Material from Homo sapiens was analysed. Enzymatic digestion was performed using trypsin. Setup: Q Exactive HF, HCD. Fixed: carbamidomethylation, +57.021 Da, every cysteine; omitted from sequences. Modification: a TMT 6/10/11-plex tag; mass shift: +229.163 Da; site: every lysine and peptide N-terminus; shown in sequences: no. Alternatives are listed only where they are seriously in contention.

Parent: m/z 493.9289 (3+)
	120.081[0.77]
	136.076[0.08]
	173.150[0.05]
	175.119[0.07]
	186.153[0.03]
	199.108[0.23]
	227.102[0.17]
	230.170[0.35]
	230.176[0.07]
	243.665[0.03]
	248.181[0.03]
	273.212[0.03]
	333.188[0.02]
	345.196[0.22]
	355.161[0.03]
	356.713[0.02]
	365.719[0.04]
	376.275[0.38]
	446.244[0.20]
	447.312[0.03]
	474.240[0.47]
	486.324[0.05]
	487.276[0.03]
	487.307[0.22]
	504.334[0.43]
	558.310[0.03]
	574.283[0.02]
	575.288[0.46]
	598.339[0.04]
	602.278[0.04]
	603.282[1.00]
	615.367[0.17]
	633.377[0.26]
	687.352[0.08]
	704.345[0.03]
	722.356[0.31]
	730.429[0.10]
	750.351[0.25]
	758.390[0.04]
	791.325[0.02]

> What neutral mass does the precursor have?
1478.765 Da, the result of (m/z minus 1.00728) times 3.

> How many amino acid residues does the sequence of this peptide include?
The peptide has 8 residues.

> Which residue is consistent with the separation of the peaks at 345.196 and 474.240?
With a residue mass of 129.043, glutamate (E) matches the gap of 129.044.

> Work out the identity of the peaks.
{"120.081": "F immonium", "199.108": "int(PE-CO)", "227.102": "int(PE)", "230.170": "cleaved tag", "345.196": "b1", "355.161": "int(PEQ)", "356.713": "y4-H2O++", "365.719": "y4++", "376.275": "y1", "446.244": "a2", "474.240": "b2", "486.324": "y2-H2O", "487.307": "y2-NH3", "504.334": "y2", "575.288": "a3", "603.282": "b3", "615.367": "y3-H2O", "633.377": "y3", "722.356": "a4", "730.429": "y4", "750.351": "b4"}

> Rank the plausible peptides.
DEEFPEQK
Confidence in the match: very high

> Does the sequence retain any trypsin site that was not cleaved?
There are none.